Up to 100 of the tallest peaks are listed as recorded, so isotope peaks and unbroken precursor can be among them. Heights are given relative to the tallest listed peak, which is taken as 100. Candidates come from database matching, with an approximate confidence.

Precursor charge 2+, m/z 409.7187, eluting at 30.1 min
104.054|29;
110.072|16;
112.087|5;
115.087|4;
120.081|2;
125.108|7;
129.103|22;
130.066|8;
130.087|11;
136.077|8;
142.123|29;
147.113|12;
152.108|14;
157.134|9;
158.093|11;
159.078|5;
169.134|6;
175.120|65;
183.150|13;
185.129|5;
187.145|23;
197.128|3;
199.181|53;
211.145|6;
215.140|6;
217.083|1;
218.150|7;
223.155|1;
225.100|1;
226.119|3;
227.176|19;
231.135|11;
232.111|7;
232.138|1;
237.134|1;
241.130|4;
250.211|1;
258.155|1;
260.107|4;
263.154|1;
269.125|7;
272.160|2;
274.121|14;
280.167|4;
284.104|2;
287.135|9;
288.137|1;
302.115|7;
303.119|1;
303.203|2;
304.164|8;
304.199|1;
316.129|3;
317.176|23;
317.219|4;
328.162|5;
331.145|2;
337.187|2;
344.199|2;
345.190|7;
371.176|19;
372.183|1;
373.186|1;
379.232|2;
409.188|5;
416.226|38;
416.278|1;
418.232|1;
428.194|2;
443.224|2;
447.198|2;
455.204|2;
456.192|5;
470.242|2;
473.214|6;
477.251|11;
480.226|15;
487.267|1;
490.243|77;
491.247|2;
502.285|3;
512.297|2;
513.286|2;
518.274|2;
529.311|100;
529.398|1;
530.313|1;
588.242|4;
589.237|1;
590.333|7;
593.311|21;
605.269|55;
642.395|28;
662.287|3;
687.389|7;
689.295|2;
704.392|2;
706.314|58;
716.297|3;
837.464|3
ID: MPIC[Carbamidomethyl]VAK
Posterior probability: 0.90
Mods: carbamidomethylation on C4
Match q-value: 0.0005
Protein: Formate--tetrahydrofolate ligase (fhs, A0A0B7GWW1)
Location: 484-490
Observed mass: 817.423 Da
Residues whose order the peaks leave open: none
Annotation:
147.113 → y1
218.150 → y2
317.219 → y3
477.251 → y4
590.333 → y5
687.389 → y6
344.199 → y6^2
129.103 → y1-18
130.087 → y1-17
104.054 → imm. M

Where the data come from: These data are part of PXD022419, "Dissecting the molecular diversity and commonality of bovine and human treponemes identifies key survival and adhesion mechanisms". Sample conditions: material: cell pellet. The proteins had been digested by trypsin. The experiment used Q Exactive as its mass spectrometer.